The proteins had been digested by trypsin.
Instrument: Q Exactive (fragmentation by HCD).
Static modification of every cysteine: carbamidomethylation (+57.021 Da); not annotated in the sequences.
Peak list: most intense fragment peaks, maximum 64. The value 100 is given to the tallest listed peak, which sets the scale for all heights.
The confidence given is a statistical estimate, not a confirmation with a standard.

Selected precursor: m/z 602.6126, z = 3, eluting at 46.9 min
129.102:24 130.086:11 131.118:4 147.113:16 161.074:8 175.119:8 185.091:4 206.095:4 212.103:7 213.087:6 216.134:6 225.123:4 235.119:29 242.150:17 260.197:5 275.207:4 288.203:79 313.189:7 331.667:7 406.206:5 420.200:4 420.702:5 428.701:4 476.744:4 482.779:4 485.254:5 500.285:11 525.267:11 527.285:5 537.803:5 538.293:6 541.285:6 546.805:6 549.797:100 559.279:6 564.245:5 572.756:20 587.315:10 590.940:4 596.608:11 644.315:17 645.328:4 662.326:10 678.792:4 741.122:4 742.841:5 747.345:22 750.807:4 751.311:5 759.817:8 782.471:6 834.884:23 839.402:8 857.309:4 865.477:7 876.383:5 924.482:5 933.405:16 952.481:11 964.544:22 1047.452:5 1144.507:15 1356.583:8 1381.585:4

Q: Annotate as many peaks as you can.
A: y1 at 175.119; internal PS at 185.091; internal PN at 212.103; internal PD at 213.087; internal SK at 216.134; b2 at 235.119; y2 at 288.203; internal PSK at 313.189; b6²⁺ at 331.667; b8-NH3²⁺ at 428.701; y4 at 500.285; internal PSKPD at 525.267; y10-NH3²⁺ at 564.245; y10²⁺ at 572.756; y5 at 587.315; parent-H2O³⁺ at 596.608; b6-H2O at 644.315; b6 at 662.326; y12²⁺ at 678.792; y13²⁺ at 742.841; y6 at 747.345; b14-H2O²⁺ at 750.807; b14-NH3²⁺ at 751.311; b14²⁺ at 759.817; y15²⁺ at 834.884; y7 at 876.383; y8 at 933.405; y9 at 1047.452; y10 at 1144.507; y12 at 1356.583

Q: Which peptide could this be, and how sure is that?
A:
  HPSKPDPNGECSPDLR	99%

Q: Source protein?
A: Histone-binding protein RBBP4-like N-terminal domain-containing protein (NEMVEDRAFT_v1g165676, A7S2K4), residues 142 to 157.

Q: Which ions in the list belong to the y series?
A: y1, y2, y4, y5, y6, y7, y8, y9, y10, y12, y13 and y15.

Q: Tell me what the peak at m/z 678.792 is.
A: That peak, m/z 678.792, is y12²⁺: the last 12 residues (PDPNGECSPDLR), charge 2+.

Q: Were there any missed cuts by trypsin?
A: No, none.